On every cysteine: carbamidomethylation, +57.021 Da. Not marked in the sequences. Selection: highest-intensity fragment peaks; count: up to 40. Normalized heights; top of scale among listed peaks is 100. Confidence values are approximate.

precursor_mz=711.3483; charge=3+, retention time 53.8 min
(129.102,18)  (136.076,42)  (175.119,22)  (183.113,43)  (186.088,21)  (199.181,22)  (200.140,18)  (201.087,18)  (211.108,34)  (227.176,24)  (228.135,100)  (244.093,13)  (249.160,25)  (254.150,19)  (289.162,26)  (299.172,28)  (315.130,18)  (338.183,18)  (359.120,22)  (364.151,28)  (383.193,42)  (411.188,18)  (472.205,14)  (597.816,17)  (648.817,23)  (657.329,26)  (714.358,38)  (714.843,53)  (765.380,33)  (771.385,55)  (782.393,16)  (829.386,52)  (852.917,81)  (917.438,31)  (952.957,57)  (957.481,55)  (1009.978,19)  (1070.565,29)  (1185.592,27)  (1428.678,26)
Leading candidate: LNAEYIDQDIKDNYVYR
Chance of being right: 0.99
Formula: C95H142N24O32
Monoisotopic mass: 2131.0222 Da
Explained intensity: 78%
Backbone bonds with an ion: 14 of 16
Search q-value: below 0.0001
Residues the ladder does not order: N13-V15
Peak labels:
(129.102,18)(?)  (136.076,42)(imm. Y)  (175.119,22)(y1+)  (183.113,43)(?)  (186.088,21)(internal NA)  (199.181,22)(?)  (200.140,18)(a2+)  (201.087,18)(internal AE)  (211.108,34)(b2-NH3+)  (227.176,24)(?)  (228.135,100)(b2+)  (244.093,13)(internal DQ)  (249.160,25)(?)  (254.150,19)(?)  (289.162,26)(?)  (299.172,28)(b3+)  (315.130,18)(internal NAE)  (338.183,18)(y2+)  (359.120,22)(internal DQD)  (364.151,28)(internal AEY)  (383.193,42)(?)  (411.188,18)(b4-NH3+)  (472.205,14)(internal IDQD)  (597.816,17)(?)  (648.817,23)(y10-NH3++)  (657.329,26)(y10++)  (714.358,38)(y5+)  (714.843,53)(y11++)  (765.380,33)(?)  (771.385,55)(y12++)  (782.393,16)(?)  (829.386,52)(y6+)  (852.917,81)(y13++)  (917.438,31)(y14++)  (952.957,57)(y15++)  (957.481,55)(y7+)  (1009.978,19)(y16++)  (1070.565,29)(y8+)  (1185.592,27)(y9+)  (1428.678,26)(y11+)

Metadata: The study covers Sulfurospirillum multivorans and Sulfurospirillum cavolei NBRC 109482. Recorded for this sample: material: cells; extract: crude extract, short SDS gel cleanup. The proteins had been digested by trypsin. Instrument used: Orbitrap Fusion. Fragmentation used: HCD.